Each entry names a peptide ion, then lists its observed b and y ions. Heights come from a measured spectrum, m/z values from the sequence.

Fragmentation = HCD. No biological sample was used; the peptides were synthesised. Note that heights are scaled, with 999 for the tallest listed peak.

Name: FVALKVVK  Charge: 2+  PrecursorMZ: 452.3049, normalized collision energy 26
147.113 60 y1
246.181 20 y2
247.144 270 b2
318.181 60 b3
329.237 100 y6^2+
345.250 30 y3
378.771 100 y7^2+
473.345 50 y4
586.429 100 y5
657.466 999 y6
756.534 110 y7

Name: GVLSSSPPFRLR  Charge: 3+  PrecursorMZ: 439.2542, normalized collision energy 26
157.097 100 b2
175.119 20 y1
270.181 40 b3
393.243 80 y6^2+
436.759 70 y7^2+
480.275 280 y8^2+
514.780 30 b10^2+
523.791 949 y9^2+
571.322 70 b11^2+
580.333 999 y10^2+
785.478 20 y6

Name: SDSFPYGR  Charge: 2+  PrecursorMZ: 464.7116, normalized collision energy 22
203.066 210 b2
232.140 20 y2
246.632 130 y4^2+
290.098 160 b3
320.166 30 y5^2+
395.204 40 y3
437.167 30 b4
492.257 999 y4
639.325 130 y5
726.357 320 y6
841.384 20 y7

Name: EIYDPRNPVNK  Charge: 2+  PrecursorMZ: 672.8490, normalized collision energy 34
147.113 310 y1
243.134 180 b2
261.156 260 y2
406.197 40 b3
412.741 430 y7^2+
457.277 70 y4
521.224 30 b4
551.786 50 y9^2+
608.328 40 y10^2+
774.378 40 b6
824.474 999 y7
888.421 200 b7
939.501 90 y8
1084.542 210 b9
1102.564 130 y9
1215.648 30 y10

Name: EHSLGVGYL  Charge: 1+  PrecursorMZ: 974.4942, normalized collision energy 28
267.109 529 b2
295.165 50 y2
352.187 70 y3
354.141 460 b3
451.255 60 y4
467.225 240 b4
508.277 110 y5
524.246 559 b5
621.361 220 y6
623.315 999 b6
680.336 410 b7
708.393 150 y7
843.400 519 b8
845.452 60 y8

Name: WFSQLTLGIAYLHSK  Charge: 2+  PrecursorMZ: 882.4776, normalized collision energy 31
147.113 170 y1
234.145 150 y2
334.155 370 b2
371.204 629 y3
421.187 170 b3
484.288 390 y4
549.246 140 b4
647.351 250 y5
662.330 100 b5
672.388 80 y12^2+
718.388 440 y6
831.472 170 y7
876.461 70 b7
888.494 999 y8
1001.578 470 y9
1102.625 949 y10
1215.710 500 y11
1343.768 100 y12
1430.800 689 y13
1577.869 100 y14

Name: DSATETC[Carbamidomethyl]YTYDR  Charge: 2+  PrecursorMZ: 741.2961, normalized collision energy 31
175.119 250 y1
203.066 210 b2
274.103 150 b3
290.146 90 y2
375.151 190 b4
439.179 40 y6^2+
453.209 180 y3
489.703 50 y7^2+
504.194 30 b5
554.257 300 y4
605.241 40 b6
717.320 380 y5
877.351 589 y6
978.399 999 y7
1107.441 579 y8
1208.489 410 y9
1279.526 90 y10

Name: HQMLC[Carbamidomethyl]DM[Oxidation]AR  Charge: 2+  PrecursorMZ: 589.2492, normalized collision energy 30
175.119 80 y1
246.156 30 y2
266.125 909 b2
334.628 20 y5^2+
391.170 50 y6^2+
393.191 150 y3
397.165 160 b3
508.218 90 y4
510.249 110 b4
520.720 80 y8^2+
668.249 250 y5
670.280 30 b5
781.333 320 y6
785.307 140 b6
912.374 999 y7
932.342 20 b7
1040.432 450 y8

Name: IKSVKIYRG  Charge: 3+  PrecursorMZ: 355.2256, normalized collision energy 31
232.140 70 y2
242.186 70 b2
318.695 420 y5^2+
329.218 50 b3
368.229 70 y6^2+
395.204 709 y3
411.745 320 y7^2+
428.287 60 b4
475.793 849 y8^2+
508.288 999 y4
636.383 759 y5
735.451 280 y6
822.483 529 y7

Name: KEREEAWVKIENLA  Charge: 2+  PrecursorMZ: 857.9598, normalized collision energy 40
159.095 500 Imm-W
203.139 130 y2
414.246 152 b3
465.227 261 b7^2+
514.762 196 b8^2+
543.289 65 b4
578.809 109 b9^2+
635.351 152 b10^2+
672.331 434 b5
699.872 196 b11^2+
743.368 434 b6
929.448 999 b7
1028.516 804 b8
1156.611 348 b9
1398.738 65 b11

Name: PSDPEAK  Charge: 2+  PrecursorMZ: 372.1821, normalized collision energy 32
147.113 240 y1
185.092 100 b2
218.150 579 y2
300.119 310 b3
347.193 50 y3
397.172 50 b4
444.245 999 y4
526.214 70 b5
559.272 90 y5
597.251 10 b6
646.304 410 y6